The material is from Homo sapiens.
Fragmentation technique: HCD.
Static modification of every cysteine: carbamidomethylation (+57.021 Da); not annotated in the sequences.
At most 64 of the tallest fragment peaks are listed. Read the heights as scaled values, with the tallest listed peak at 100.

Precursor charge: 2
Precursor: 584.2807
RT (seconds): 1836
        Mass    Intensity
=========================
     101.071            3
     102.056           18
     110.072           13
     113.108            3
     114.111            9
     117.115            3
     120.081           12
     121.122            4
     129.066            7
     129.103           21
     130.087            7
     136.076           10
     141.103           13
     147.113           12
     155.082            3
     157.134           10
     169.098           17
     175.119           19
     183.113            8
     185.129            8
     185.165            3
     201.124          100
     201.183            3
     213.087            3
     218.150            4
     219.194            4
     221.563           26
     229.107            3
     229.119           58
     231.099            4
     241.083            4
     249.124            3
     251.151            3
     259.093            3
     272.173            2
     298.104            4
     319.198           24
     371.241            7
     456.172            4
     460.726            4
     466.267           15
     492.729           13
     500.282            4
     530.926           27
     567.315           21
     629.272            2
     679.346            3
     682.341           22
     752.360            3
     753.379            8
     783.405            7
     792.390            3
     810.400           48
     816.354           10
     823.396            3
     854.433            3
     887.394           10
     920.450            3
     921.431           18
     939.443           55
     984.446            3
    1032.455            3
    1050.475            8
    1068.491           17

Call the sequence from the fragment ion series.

The precursor ion (m/z 584.2807, charge 2+) has a neutral mass of 1166.547 Da.

y series, C-terminal end first, starting from the mass of water plus a proton (19.018):
y1 147.113: +128.095 = K
y2 218.150: +71.037 = A
y3 319.198: +101.048 = T
y4 466.267: +147.069 = F
y5 567.315: +101.048 = T
y6 682.341: +115.026 = D
y7 753.379: +71.038 = A
y8 810.400: +57.021 = G
y9 939.443: +129.043 = E
y10 1068.491: +129.048 = E
End of the y ladder to MH+: 99.06 = V

Sequence matched: VEEGADTFTAK (theoretical mass 1166.546 Da).

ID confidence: confident
Peak annotations: 101.071 is GA-28 internal; 102.056 is immonium E; 120.081 is immonium F; 129.066 is GA internal; 129.103 is y1-18; 130.087 is y1-17; 147.113 is y1; 201.124 is a2; 218.150 is y2; 229.119 is b2; 231.099 is EE-28 internal; 241.083 is EE-18 internal; 249.124 is TF internal; 259.093 is EE internal; 319.198 is y3; 466.267 is y4; 567.315 is y5; 682.341 is y6; 753.379 is y7; 792.390 is y8-18; 810.400 is y8; 921.431 is y9-18; 939.443 is y9; 1050.475 is y10-18; 1068.491 is y10